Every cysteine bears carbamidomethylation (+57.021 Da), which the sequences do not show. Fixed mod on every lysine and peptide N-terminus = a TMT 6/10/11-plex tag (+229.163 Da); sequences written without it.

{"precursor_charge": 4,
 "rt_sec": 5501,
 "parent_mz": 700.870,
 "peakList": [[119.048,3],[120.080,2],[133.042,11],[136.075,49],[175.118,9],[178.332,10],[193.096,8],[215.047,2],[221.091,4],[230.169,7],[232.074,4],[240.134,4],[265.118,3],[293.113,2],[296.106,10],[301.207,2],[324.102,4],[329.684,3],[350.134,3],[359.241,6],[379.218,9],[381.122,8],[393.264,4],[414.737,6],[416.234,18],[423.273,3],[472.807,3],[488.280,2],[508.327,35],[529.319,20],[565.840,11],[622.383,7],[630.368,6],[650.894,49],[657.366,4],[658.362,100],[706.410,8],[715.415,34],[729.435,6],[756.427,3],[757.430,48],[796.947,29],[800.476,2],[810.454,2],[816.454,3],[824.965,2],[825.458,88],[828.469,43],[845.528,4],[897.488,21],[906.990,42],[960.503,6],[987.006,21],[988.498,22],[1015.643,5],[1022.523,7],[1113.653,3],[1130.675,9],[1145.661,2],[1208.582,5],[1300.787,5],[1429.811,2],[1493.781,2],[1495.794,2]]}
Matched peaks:
| m/z | ion |
|---|---|
| 133.04 | imm(C(cam)) |
| 136.08 | imm(Y) |
| 175.12 | y1 |
| 193.10 | YG-CO internal |
| 221.09 | YG internal |
| 230.17 | tag ion |
| 232.07 | AC internal |
| 265.12 | YE-CO internal |
| 293.11 | YE internal |
| 296.11 | CY-CO internal |
| 301.21 | b1 |
| 324.10 | CY internal |
| 350.13 | GYE internal |
| 359.24 | y3 |
| 381.12 | CYG internal |
| 416.23 | b2 |
| 423.27 | y5 2+ |
| 472.81 | y6 2+ |
| 488.28 | y4 |
| 508.33 | y7 2+ |
| 529.32 | b3 |
| 565.84 | y8 2+ |
| 622.38 | y9 2+ |
| 630.37 | a4 |
| 650.89 | y10 2+ |
| 658.36 | b4 |
| 706.41 | y11-H2O 2+ |
| 715.42 | y11 2+ |
| 729.44 | a5 |
| 757.43 | b5 |
| 796.95 | y12 2+ |
| 800.48 | a6 |
| 810.45 | b6-H2O |
| 816.45 | y13-H2O 2+ |
| 825.46 | y13 2+ |
| 828.47 | b6 |
| 906.99 | y14 2+ |
| 960.50 | a7 |
| 987.01 | y15 2+ |
| 988.50 | b7 |
| 1015.64 | y7 |
| 1022.52 | y16 2+ |
| 1113.65 | y8-NH3 |
| 1130.68 | y8 |
| 1208.58 | b9 |
| 1300.79 | y10 |
| 1429.81 | y11 |
Peptide: ADIEVACYGYEGIDAVKEALR (0.99)
Elemental formula: C118[13C]8H200N28[15N]2O39S; Share of listed intensity explained: 90%; Cleavages seen: 19 of 20; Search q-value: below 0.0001; Protein's organism: Homo sapiens; Observed mass: 2799.451 Da; Residues whose order the peaks leave open: A19-L20

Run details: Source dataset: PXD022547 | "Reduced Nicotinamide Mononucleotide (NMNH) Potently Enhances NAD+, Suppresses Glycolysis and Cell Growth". The sample originates from Homo sapiens. Conditions of this sample: material: cultured cells. The digestion used trypsin. These are HCD spectra acquired on Orbitrap Fusion Lumos.